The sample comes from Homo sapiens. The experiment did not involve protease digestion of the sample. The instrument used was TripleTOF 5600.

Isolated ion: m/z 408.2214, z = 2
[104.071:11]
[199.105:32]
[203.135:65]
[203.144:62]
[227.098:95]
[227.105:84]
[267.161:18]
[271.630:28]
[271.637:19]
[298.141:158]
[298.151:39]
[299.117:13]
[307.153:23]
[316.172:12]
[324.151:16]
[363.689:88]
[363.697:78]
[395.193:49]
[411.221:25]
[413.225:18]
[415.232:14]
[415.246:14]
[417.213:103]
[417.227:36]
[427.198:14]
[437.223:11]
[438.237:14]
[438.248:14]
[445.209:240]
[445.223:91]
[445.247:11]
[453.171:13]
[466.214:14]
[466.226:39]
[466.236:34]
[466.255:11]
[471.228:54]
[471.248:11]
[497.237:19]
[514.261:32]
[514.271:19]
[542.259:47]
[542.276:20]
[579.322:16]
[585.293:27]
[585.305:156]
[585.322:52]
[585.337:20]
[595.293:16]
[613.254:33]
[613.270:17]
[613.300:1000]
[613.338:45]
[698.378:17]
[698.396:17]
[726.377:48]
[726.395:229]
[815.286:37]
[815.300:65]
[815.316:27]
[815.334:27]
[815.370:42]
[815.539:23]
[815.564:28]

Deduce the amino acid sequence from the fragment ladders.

The uncharged mass of the precursor at m/z 408.2214 (2+) is 814.428 Da.

Reading from the N-terminal end, the b series starts at a proton (1.007):
b2 227.105: +226.098 = maybe E + P; order not shown
b3 298.141: +71.036 = A
b4 445.209: +147.068 = F
b5 542.259: +97.050 = P
b6 613.300: +71.041 = A
b7 726.377: +113.077 = L/I
From the last b ion to the whole peptide (MH+, less water): 71.05 = A

Putting the steps together: {226.098}AFPALA. This is not a full sequence. Leu and Ile weigh the same, so both are written L.

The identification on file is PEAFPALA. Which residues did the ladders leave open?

226.098 = PE (calculated 226.095)
The whole peptide comes to 814.423 Da, against 814.428 measured.

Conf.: 99%
Identified fragments:
a2	199.105
y2	203.135
b2	227.105
b3	298.141
a4	417.213
b4-H2O	427.198
b4	445.209
a5	514.271
b5	542.259
a6	585.305
b6-H2O	595.293
b6	613.300
a7	698.396
b7	726.377